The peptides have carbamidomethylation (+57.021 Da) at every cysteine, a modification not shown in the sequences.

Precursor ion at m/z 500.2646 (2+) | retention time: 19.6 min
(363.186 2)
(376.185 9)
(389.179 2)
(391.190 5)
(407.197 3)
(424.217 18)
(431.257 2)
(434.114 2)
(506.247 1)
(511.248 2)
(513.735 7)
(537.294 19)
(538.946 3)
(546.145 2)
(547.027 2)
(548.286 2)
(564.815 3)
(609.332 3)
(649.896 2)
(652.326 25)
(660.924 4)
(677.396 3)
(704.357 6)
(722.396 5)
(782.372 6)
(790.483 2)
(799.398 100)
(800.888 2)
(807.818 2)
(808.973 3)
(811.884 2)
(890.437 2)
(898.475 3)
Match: TVFDIYNK
Est. probability: 99%
Calculated monoisotopic mass: 998.5073 Da; Mass error: +7.3 ppm; Cleavages seen: 5 of 7; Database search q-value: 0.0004; Protein match: Annexin (P43SY_001943, A0AAD5LT56); Measured neutral mass: 998.515 Da; Order not fixed by the main ion series: Y6-K8
Annotation: int(FDI) (376.185), y3-NH3 (407.197), y3 (424.217), y4 (537.294), y5 (652.326), y6-NH3 (782.372), y6 (799.398), y7 (898.475)

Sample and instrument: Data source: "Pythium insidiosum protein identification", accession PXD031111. In terms of species, the sample is from Pythium sp. PV So7. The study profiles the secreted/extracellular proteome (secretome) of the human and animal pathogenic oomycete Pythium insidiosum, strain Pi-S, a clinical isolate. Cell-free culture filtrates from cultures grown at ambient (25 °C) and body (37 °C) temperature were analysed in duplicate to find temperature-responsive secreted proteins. Experimental condition: strain: Pi-S; material: cell-free culture filtrate; medium: Sabouraud dextrose broth; time: 7 days; treatment: 37 °C (body temperature). enzyme=trypsin. The mass spectrometer used for acquisition was Bruker Daltonics micrOTOF series.